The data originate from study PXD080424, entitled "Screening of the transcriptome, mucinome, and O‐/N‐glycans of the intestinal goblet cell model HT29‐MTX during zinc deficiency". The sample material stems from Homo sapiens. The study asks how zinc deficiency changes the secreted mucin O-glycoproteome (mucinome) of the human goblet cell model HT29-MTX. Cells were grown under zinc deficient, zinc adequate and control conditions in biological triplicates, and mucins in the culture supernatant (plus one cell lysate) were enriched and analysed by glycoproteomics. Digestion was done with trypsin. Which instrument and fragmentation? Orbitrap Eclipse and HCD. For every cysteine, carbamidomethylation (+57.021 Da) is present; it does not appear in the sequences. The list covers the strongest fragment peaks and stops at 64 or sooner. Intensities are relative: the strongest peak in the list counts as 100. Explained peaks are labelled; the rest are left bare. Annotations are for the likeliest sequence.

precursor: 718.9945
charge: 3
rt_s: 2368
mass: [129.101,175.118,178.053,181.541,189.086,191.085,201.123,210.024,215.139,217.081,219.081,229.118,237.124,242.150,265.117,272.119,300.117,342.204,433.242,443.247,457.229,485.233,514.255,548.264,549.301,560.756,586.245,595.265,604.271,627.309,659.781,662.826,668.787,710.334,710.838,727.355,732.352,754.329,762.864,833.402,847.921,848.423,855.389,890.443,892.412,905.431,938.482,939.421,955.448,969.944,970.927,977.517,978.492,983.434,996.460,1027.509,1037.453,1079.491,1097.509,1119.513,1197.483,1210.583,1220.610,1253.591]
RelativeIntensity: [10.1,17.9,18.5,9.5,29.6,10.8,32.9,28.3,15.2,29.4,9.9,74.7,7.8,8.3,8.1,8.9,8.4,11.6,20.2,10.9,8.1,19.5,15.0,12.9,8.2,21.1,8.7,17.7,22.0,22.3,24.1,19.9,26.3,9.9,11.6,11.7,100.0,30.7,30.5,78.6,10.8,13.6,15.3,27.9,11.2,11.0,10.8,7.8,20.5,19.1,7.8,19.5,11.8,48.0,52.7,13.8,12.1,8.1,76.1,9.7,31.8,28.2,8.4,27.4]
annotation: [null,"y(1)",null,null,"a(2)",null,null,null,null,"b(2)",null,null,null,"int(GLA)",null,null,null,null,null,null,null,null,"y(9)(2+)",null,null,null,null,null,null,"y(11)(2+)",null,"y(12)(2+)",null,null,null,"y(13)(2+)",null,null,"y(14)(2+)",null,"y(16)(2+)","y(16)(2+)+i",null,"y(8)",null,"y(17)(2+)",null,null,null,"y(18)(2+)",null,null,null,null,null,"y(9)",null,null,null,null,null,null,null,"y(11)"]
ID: SEEDGLAEAPEHGTTATFHR [99%]
Molecular formula: C90H135N27O35 | Monoisotopic mass: 2153.9614 Da | Precursor error: +0.1 ppm | Bond coverage: 10 of 19 | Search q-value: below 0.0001 | Residues whose order the peaks leave open: S1-E2, G5-L6, P10-E11, G13-H19
Probable co-eluting peptide: VEITYTPSDGTQK (2+), giving 229.118 = b(2), 342.204 = b(3), 433.242 = y(4), 443.247 = b(4), 548.264 = y(5), 732.352 = y(7), 833.402 = y(8), 996.460 = y(9), 1097.509 = y(10)